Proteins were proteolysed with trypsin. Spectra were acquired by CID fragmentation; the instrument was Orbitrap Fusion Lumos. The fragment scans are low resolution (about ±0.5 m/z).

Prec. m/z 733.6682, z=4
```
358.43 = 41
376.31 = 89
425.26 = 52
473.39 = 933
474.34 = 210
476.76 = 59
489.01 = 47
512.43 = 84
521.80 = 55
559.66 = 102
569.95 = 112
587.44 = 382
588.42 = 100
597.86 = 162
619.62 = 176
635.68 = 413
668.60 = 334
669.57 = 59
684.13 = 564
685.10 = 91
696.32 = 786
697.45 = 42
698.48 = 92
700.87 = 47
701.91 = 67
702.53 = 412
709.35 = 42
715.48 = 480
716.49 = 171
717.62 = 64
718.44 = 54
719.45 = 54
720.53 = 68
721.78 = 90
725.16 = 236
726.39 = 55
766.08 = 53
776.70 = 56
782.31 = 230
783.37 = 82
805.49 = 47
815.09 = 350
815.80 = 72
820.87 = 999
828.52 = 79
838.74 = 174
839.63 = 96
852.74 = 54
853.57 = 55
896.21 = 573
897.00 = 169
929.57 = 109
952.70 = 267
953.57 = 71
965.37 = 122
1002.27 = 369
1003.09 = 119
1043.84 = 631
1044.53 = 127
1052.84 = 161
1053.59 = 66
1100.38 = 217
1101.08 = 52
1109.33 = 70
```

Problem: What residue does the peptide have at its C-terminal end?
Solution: K = lysine.

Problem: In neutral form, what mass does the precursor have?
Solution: 2930.644 Da, which is the difference m/z − 1.00728 multiplied by 4.

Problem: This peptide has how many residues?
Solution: 22 residues long.

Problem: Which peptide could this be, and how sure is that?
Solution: (tmt)-LFPHEVADVEPVLDLVTIQNPK(tmt)
Probability: 99%

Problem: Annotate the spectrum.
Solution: 376.31 [y1]; 473.39 [y2]; 474.34 [y2 iso1]; 512.43 [b7++]; 569.95 [b8++]; 587.44 [y3 or b3]; 619.62 [b9++]; 684.13 [b10++]; 698.48 [y4-NH3]; 715.48 [y4]; 716.49 [y4 iso1]; 782.31 [b12++]; 815.09 [y20+++]; 828.52 [y5]; 838.74 [b13++]; 853.57 [b5]; 896.21 [b14++]; 929.57 [y6]; 952.70 [b6 or b15++]; 1002.27 [b16++]; 1043.84 [b17-H2O++]; 1052.84 [b17++]; 1100.38 [b18-H2O++]; 1109.33 [b18++]